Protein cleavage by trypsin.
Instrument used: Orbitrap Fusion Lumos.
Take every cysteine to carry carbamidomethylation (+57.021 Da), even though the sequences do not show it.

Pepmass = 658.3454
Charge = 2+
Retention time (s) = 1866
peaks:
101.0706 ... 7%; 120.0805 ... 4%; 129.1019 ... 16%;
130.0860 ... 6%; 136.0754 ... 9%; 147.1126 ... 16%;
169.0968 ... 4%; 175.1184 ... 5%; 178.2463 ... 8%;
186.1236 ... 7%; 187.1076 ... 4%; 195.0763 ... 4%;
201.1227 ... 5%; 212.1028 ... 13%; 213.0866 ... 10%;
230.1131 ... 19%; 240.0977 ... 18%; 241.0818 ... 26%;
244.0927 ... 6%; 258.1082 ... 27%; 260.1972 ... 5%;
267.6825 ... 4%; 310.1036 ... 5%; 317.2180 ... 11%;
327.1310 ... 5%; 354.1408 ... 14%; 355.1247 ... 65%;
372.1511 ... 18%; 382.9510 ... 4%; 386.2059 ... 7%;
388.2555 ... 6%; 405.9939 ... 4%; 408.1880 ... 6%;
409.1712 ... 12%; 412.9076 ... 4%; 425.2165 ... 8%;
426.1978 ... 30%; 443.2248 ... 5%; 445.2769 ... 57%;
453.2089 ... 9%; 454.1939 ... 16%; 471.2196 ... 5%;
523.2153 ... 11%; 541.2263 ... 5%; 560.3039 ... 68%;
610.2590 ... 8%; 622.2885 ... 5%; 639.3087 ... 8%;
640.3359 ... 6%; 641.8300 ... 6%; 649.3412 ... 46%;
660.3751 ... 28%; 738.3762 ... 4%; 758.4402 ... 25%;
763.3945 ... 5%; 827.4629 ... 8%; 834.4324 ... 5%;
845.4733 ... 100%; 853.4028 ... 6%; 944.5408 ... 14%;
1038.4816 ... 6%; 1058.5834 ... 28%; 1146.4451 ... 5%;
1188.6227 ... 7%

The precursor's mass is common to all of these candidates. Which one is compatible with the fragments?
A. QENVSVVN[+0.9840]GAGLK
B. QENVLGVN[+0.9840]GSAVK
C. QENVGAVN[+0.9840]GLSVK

Candidate A.

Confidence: 99%
Peak labels: a1 (101.0706); y1-H2O (129.1019); y1-NH3 (130.0860); y1 (147.1126); int VS-H2O (169.0968); int VS (187.1076); a2 (230.1131); b2-H2O (240.0977); b2-NH3 (241.0818); int EN (244.0927); b2 (258.1082); y2 (260.1972); y3 (317.2180); b3-H2O (354.1408); b3-NH3 (355.1247); b3 (372.1511); y4 (388.2555); a4 (443.2248); y5 (445.2769); b4-H2O (453.2089); b4-NH3 (454.1939); b4 (471.2196); b5-NH3 (541.2263); y6 (560.3039); b6-H2O (639.3087); precursor-H2O++ (649.3412); b7-H2O (738.3762); y8 (758.4402); y9-H2O (827.4629); y9 (845.4733); b8-H2O (853.4028); y10 (944.5408); b11-H2O (1038.4816); y11 (1058.5834)